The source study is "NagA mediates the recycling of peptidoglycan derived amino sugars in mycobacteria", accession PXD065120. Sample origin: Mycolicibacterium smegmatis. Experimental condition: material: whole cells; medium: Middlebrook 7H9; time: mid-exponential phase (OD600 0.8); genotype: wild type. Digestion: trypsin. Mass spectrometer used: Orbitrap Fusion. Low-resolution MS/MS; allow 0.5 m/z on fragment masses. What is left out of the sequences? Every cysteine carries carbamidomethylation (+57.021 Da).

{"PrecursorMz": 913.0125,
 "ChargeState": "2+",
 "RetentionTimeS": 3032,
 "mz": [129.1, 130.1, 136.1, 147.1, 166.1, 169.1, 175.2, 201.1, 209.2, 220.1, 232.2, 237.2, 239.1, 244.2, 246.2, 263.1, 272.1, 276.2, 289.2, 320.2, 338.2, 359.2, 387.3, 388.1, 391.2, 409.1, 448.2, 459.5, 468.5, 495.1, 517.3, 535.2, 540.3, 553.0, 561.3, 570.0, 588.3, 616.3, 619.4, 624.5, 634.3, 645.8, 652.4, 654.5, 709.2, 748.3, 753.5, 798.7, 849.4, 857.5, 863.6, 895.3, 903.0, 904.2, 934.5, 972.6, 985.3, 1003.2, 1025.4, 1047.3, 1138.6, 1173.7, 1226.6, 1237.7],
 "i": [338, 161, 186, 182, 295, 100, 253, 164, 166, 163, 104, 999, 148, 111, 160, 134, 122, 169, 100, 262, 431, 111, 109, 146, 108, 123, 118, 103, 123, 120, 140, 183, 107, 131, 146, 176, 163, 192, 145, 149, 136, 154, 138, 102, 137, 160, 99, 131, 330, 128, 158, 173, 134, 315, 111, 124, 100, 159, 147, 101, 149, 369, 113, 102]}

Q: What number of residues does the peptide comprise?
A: 20 amino acid residues.

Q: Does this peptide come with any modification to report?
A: No, nothing to report.

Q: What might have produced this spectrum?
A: VHTAGSVGGSTAIVAASLVK
How sure: 99%
Lower-ranked matches: n/a

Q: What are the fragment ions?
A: 147.1 = y1+, 246.2 = y2+, 359.2 = y3+, 517.3 = y5+, 588.3 = y6+, 972.6 = y10+, 1173.7 = y13+, 863.6 = y19++, 237.2 = b2+, 338.2 = b3+, 409.1 = b4+, 652.4 = b7+, 1025.4 = b12+, 1138.6 = b13+, 1237.7 = b14+, 129.1 = y1-H2O+, 320.2 = b3-H2O+, 391.2 = b4-H2O+, 448.2 = b5-H2O+, 535.2 = b6-H2O+, 634.3 = b7-H2O+, 748.3 = b9-H2O+, 209.2 = a2+, 904.2 = prec-H2O++

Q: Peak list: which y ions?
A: y1, y2, y3, y5, y6, y10, y13 and y19.

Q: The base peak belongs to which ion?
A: At m/z 237.2 the ion is b2+, which denotes the first 2 residues (VH), charge 1+.

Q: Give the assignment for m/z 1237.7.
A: The ion b14+ gives the peak at m/z 1237.7; it corresponds to the first 14 residues (VHTAGSVGGSTAIV), charge 1+.

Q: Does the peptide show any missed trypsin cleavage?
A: No.